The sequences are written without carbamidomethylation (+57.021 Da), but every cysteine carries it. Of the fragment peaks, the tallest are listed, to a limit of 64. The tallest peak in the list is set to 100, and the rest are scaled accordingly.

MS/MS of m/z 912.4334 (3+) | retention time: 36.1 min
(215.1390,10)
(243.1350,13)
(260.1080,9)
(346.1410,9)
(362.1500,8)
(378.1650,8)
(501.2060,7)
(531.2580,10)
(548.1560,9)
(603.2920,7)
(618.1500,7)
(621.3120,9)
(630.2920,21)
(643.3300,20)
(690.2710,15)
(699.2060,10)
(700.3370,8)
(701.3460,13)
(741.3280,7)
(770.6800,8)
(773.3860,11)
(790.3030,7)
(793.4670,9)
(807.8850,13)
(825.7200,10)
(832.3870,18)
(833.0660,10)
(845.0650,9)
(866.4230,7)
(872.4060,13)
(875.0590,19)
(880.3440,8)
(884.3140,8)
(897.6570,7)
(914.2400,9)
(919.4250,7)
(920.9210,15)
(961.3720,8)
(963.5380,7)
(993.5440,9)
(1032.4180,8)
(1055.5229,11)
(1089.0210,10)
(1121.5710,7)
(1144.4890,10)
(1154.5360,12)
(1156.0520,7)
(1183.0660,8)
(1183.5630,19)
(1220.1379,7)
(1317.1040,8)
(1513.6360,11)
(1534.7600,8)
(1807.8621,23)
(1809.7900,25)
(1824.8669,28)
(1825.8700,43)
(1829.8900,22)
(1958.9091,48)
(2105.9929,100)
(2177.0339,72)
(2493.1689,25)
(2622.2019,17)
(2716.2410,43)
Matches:
- IEGAGMAFESETIDYGT[Dehydrated]IAHNADGKR - 0.20
- IEGAGMAFESETIDYGTIAHNAD[Dehydrated]GKR - 0.10
The peaks do not settle the modification site.
Measured neutral mass: 2734.278 Da
Fragment assignments under the best match:
1121.5710  y11
700.3370  y13(2+)
1829.8900  y17
1958.9091  y18
2105.9929  y19
2177.0339  y20
1089.0210  y20(2+)
1154.5360  y21(2+)
1183.0660  y22(2+)
2493.1689  y24
2622.2019  y25
243.1350  b2
630.2920  b7
215.1390  a2
260.1080  internal AGM
1183.5630  y22(2+) isotope

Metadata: The sample is from Flavobacterium johnsoniae. Proteins were subjected to digestion with trypsin. The spectra were recorded on timsTOF Pro.